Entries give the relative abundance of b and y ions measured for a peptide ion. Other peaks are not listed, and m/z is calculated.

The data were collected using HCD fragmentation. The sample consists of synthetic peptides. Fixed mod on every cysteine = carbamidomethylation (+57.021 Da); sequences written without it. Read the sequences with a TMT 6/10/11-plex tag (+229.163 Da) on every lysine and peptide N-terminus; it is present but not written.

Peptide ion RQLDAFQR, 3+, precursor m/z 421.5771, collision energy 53
175.119 | 100 (y1) / 193.639 | 40 (b1^2)
257.669 | 34 (b2^2) / 303.178 | 20 (y2)
314.211 | 12 (b3^2) / 371.724 | 95 (b4^2)
386.271 | 54 (b1) / 407.243 | 2 (b5^2)
450.246 | 11 (y3) / 514.330 | 4 (b2)
521.283 | 19 (y4) / 627.414 | 3 (b3)
636.310 | 4 (y5) / 742.441 | 9 (b4)
749.394 | 1 (y6)

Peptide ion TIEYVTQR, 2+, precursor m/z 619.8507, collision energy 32
175.119 | 100 (y1) / 331.218 | 34 (b1)
404.225 | 8 (y3) / 444.302 | 19 (b2)
573.345 | 60 (b3) / 666.357 | 46 (y5)
736.408 | 95 (b4) / 795.400 | 26 (y6)
835.476 | 82 (b5) / 908.484 | 40 (y7)
936.524 | 34 (b6)

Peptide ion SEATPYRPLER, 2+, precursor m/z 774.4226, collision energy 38
175.119 | 100 (y1) / 304.162 | 5 (y2)
317.202 | 28 (b1) / 446.245 | 62 (b2)
514.298 | 58 (y4) / 517.282 | 50 (b3)
517.777 | 28 (b7^2) / 551.804 | 20 (y9^2)
618.330 | 71 (b4) / 622.845 | 12 (b9^2)
687.367 | 80 (b10^2) / 878.446 | 15 (b6)
930.516 | 14 (y7) / 1034.547 | 8 (b7)
1102.600 | 11 (y9) / 1373.726 | 44 (b10)

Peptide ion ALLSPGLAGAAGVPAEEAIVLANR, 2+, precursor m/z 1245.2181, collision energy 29
175.119 | 6 (y1) / 289.162 | 3 (y2)
301.207 | 15 (b1) / 360.199 | 7 (y3)
414.291 | 34 (b2) / 473.283 | 10 (y4)
527.375 | 64 (b3) / 572.352 | 9 (y5)
614.407 | 100 (b4) / 685.436 | 3 (y6)
756.473 | 9 (y7) / 768.482 | 7 (b6)
881.566 | 24 (b7) / 885.515 | 9 (y8)
938.518 | 15 (y20^2) / 952.603 | 24 (b8)
982.034 | 3 (y21^2) / 1009.624 | 8 (b9)
1014.558 | 2 (y9) / 1080.661 | 15 (b10)
1085.595 | 1 (y10) / 1095.118 | 1 (y23^2)
1151.699 | 16 (b11) / 1182.648 | 75 (y11)
1208.720 | 12 (b12) / 1281.716 | 4 (y12)
1307.788 | 48 (b13) / 1338.738 | 23 (y13)
1409.775 | 19 (y14) / 1475.878 | 1 (b15)
1480.812 | 7 (y15) / 1537.833 | 30 (y16)
1604.921 | 3 (b16) / 1608.870 | 22 (y17)
1721.954 | 3 (y18) / 1733.964 | 3 (b17)
1778.976 | 6 (y19) / 1805.001 | 2 (b18)
1876.029 | 61 (y20) / 1918.085 | 3 (b19)
1963.061 | 24 (y21)

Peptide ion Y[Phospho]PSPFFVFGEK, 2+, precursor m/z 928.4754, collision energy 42
376.276 | 47 (y1) / 473.200 | 100 (b1)
505.318 | 12 (y2) / 562.340 | 40 (y3)
570.253 | 9 (b2) / 657.285 | 12 (b3)
709.408 | 46 (y4) / 808.477 | 16 (y5)
901.406 | 10 (b5) / 955.545 | 10 (y6)
1048.474 | 6 (b6) / 1102.613 | 3 (y7)
1147.543 | 3 (b7) / 1199.666 | 9 (y8)
1286.698 | 2 (y9) / 1294.611 | 1 (b8)
1383.751 | 7 (y10)

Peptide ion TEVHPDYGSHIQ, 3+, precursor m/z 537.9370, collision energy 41
147.076 | 24 (y1) / 260.160 | 6 (y2)
331.218 | 9 (b1) / 348.698 | 11 (b4^2)
397.219 | 5 (y3) / 454.737 | 33 (b6^2)
460.260 | 100 (b2) / 484.251 | 2 (y4)
536.269 | 5 (b7^2) / 541.273 | 2 (y5)
559.329 | 84 (b3) / 564.780 | 15 (b8^2)
608.296 | 6 (b9^2) / 696.388 | 56 (b4)
704.336 | 5 (y6) / 819.363 | 5 (y7)
908.468 | 5 (b6) / 1071.531 | 1 (b7)
1128.552 | 2 (b8) / 1215.584 | 2 (b9)

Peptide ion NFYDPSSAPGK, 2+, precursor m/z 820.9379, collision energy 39
344.213 | 44 (b1) / 376.276 | 19 (y1)
433.297 | 5 (y2) / 491.282 | 30 (b2)
530.350 | 100 (y3) / 601.387 | 15 (y4)
654.345 | 18 (b3) / 688.419 | 8 (y5)
769.372 | 94 (b4) / 775.451 | 8 (y6)
872.504 | 70 (y7) / 953.457 | 2 (b6)
987.531 | 6 (y8) / 1040.489 | 6 (b7)
1111.526 | 6 (b8) / 1150.594 | 2 (y9)

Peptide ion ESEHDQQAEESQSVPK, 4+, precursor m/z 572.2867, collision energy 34
237.168 | 22 (y2^2) / 376.276 | 8 (y1)
473.328 | 100 (y2) / 478.220 | 2 (b6^2)
542.249 | 10 (b7^2) / 572.397 | 1 (y3)
577.767 | 13 (b8^2) / 642.289 | 21 (b9^2)
659.429 | 2 (y4) / 706.810 | 29 (b10^2)
712.346 | 1 (b4) / 750.326 | 12 (b11^2)
814.355 | 4 (b12^2) / 827.373 | 3 (b5)
857.871 | 5 (b13^2) / 1083.490 | 1 (b7)